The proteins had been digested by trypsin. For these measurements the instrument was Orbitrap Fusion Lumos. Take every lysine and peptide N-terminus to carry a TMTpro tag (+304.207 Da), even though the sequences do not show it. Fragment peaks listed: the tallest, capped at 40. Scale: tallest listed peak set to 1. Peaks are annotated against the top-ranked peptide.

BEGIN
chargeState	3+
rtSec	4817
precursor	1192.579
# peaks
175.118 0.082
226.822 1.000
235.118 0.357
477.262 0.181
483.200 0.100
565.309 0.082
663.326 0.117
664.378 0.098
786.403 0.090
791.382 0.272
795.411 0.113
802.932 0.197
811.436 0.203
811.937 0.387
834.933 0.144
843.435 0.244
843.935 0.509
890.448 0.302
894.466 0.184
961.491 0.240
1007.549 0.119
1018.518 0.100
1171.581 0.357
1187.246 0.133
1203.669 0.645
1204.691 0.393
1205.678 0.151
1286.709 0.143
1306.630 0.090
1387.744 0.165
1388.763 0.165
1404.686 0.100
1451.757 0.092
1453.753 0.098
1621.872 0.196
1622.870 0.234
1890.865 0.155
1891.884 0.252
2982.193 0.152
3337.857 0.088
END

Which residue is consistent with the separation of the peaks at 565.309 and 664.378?
Between the peaks lies a gap of 99.069, matching valine (V), for which the residue mass is 99.068.

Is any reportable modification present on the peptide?
Yes, list oxidation on M20.

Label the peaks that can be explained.
y1 +R 175.118 | y5 565.309 | y6 +V 664.378 | y8 +TE 894.466 | y9 +I 1007.549 | y11 +PV 1203.669 | y13 +TM(ox) 1451.757 | y15^2 +PH 843.435 | b2 +GD 477.262 | b4 +GE 663.326 | b5 +Q 791.382 | b6 +V 890.448 | b7 +A 961.491 | b8 +G 1018.518 | b12 1404.686 | b16 1890.865 | y12-CH4SO 1286.709 | y14-NH3^2 786.403 | y15-CH4SO 1621.872 | y15-CH4SO^2 811.436 | internal-PHTM(ox) 483.200 | y15-CH4SO^2 13C 811.937 | y15-CH4SO 13C 1622.870 | b16 13C 1891.884

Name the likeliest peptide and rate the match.
GDGEQVAGGETVANWDPHTM(ox)PVITEVSGFVR [99%]

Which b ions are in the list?
b2, b4, b5, b6, b7, b8, b12 and b16.

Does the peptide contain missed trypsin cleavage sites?
The peptide contains none.

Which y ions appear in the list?
y1, y5, y6, y8, y9, y11, y13 and y15.

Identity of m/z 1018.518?
The signal at m/z 1018.518 corresponds to b8, namely the first 8 residues (GDGEQVAG), charge 1+.